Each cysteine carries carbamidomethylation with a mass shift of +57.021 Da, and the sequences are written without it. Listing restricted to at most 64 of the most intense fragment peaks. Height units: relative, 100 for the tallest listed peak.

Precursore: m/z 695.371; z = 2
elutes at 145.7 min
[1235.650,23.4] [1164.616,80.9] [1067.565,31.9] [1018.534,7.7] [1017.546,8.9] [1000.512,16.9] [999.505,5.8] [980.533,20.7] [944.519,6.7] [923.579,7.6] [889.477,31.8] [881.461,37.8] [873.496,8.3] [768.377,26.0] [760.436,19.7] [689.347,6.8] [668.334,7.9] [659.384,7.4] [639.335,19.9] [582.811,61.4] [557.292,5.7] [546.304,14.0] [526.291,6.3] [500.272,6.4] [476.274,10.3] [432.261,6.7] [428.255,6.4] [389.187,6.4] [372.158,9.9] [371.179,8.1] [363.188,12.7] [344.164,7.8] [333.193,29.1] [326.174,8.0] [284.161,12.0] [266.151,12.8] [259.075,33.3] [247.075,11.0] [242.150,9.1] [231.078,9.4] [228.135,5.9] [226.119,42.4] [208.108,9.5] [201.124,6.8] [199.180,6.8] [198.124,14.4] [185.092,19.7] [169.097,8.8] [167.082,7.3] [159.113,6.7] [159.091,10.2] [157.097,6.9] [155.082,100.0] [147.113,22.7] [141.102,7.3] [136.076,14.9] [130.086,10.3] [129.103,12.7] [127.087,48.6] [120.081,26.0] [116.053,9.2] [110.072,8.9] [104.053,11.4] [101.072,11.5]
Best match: GPAPSVLEYLSEK
P(correct): 90%
Mods: none
Formula: C63H100N14O21
Monoisotopic mass: 1388.7187 Da
Cleavages seen: 10 of 12
Residues whose order the peaks leave open: G1-P2, S11-E12
Matched peaks: y1 = 147.113, y3 = 363.188, y4 = 476.274, y5 = 639.335, y6 = 768.377, y7 = 881.461, y8 = 980.533, y9 = 1067.565, y10 = 1164.616, y10++ = 582.811, y11 = 1235.650, b2 = 155.082, b3 = 226.119, y1-H2O = 129.103, y1-NH3 = 130.086, b3-H2O = 208.108, a2 = 127.087, a3 = 198.124, internal PA-CO = 141.102, internal PS-CO = 157.097, internal PS-H2O = 167.082, internal PA = 169.097, internal PS = 185.092, internal LS = 201.124, internal PAP = 266.151, internal PSV = 284.161, internal PSVLE = 526.291, internal PSVLEY = 689.347, Y immonium = 136.076

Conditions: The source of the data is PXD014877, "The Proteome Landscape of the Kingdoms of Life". Automated in-StageTip (PreOmics iST) lysis, reduction and alkylation at 95 °C, trypsin/LysC digestion; eukaryotic peptides fractionated into 8 high-pH reversed-phase fractions; nanoLC on uPAC micropillar columns, label-free DDA on Q Exactive HF-X. The sample: organism: Gallus gallus; fraction: high-pH fraction 7. Protein digestion was performed with trypsin. Frag. method: HCD.